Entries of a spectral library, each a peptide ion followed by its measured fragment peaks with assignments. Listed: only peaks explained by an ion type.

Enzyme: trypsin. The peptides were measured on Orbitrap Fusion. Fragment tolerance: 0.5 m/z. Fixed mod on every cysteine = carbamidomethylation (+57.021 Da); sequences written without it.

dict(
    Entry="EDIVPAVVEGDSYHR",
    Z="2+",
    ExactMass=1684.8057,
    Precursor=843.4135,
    peaks=[(175.07, 139, "y1+"), (244.99, 242, "b2+"), (358.11, 602, "b3+"), (429.08, 100, "a4+"), (562.31, 114, "y4+"), (615.22, 633, "y11++"), (677.23, 125, "y5+"), (724.21, 107, "b7+"), (734.21, 164, "y6+"), (834.33, 239, "precursor-H2O++"), (863.29, 227, "y7+"), (944.35, 107, "y8-H2O+"), (962.35, 311, "y8+"), (963.38, 109, "y8+ 13C"), (1229.50, 999, "y11+"), (1230.53, 424, "y11+ 13C")]
)
Reliability: confident